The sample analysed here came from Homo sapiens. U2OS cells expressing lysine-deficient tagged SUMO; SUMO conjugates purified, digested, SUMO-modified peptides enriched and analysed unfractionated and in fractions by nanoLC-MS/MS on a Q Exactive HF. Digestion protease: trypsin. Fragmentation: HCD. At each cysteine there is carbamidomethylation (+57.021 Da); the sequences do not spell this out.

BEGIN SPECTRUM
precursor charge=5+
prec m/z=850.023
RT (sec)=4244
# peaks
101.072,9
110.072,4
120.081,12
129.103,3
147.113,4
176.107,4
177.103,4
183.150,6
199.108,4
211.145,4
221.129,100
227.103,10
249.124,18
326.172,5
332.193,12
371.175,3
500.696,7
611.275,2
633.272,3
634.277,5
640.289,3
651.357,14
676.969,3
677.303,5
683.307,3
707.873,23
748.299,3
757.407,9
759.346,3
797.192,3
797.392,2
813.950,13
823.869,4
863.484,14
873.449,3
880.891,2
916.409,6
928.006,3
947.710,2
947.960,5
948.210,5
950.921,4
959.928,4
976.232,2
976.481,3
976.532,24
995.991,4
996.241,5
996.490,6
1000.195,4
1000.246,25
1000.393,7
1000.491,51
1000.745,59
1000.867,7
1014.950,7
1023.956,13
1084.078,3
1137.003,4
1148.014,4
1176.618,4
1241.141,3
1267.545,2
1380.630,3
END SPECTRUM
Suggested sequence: TFPLCFDDHDPAVIHENASQPEVLVPIRLDMEIDGQK (fairly confident, 90%)
Modified residues: only the fixed ones; Chemical formula: C187H289N49O60S2; Monoisotopic mass: 4245.0511 Da; Cleavages seen: 14 of 36; Protein: SWI/SNF-related matrix-associated actin-dependent regulator of chromatin subfamily B member 1 (SMARCB1, Q12824); Organism: Homo sapiens; Precursor neutral mass: 4245.079 Da
Peak identities: a2 = 221.129 | y17 2+ = 976.532 | y12 2+ = 707.873 | b2 = 249.124 | y17 3+ = 651.357 | y15 2+ = 863.484 | y14 2+ = 813.950 | immonium F = 120.081 | y3 = 332.193 | PE internal = 227.103 | y13 2+ = 757.407 | immonium Q = 101.072 | PL-CO internal = 183.150 | PEV internal = 326.172 | immonium H = 110.072 | PL internal = 211.145 | y21 2+ = 1176.618 | y27 3+ = 1000.195 | PE-CO internal = 199.108 | b20 2+ = 1148.014 | y1 = 147.113 | PLC internal = 371.175 | y23 3+ = 873.449 | y16 2+ = 928.006 | y19 2+ = 1084.078 | y22 2+ = 1241.141 | PLCFD internal = 633.272 | PLCFDD internal = 748.299 | y1-H2O = 129.103